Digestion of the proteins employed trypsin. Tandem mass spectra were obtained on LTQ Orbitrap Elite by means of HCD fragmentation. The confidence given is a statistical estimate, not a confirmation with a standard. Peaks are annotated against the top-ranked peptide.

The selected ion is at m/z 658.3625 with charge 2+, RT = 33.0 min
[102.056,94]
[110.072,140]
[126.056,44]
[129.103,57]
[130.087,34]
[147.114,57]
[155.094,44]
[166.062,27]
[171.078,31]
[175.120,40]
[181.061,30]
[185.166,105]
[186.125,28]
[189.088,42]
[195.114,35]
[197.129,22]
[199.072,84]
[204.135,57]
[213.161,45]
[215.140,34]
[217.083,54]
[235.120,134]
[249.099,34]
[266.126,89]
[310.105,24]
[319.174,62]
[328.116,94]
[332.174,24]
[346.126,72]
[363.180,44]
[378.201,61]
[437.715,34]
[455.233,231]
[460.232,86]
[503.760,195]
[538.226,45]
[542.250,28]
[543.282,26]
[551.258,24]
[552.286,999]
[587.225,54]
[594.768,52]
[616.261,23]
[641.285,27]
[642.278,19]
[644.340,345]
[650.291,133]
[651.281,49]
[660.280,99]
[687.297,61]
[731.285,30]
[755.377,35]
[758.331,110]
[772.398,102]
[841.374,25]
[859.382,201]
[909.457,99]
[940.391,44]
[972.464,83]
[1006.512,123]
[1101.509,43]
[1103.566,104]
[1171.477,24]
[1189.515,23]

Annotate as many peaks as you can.
102.06 [imm(E)] | 110.07 [imm(H)] | 175.12 [y1] | 185.17 [a2] | 195.11 [PP internal] | 197.13 [VP internal] | 213.16 [b2] | 235.12 [PH internal] | 266.13 [HQ internal] | 319.17 [y3] | 332.17 [PPH internal] | 363.18 [PHQ internal] | 455.23 [y8²⁺] | 460.23 [PPHQ internal] | 503.76 [y9²⁺] | 543.28 [y10-H2O²⁺] | 552.29 [y10²⁺] | 644.34 [y6] | 755.38 [y7-NH3] | 772.40 [y7] | 909.46 [y8] | 1006.51 [y9] | 1103.57 [y10]

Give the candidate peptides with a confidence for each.
1. LVPPHQPVEGSR (high, 99%)

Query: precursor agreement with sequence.
The m/z calculates to 658.3595, so the error is +4.6 ppm.

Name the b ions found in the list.
b2.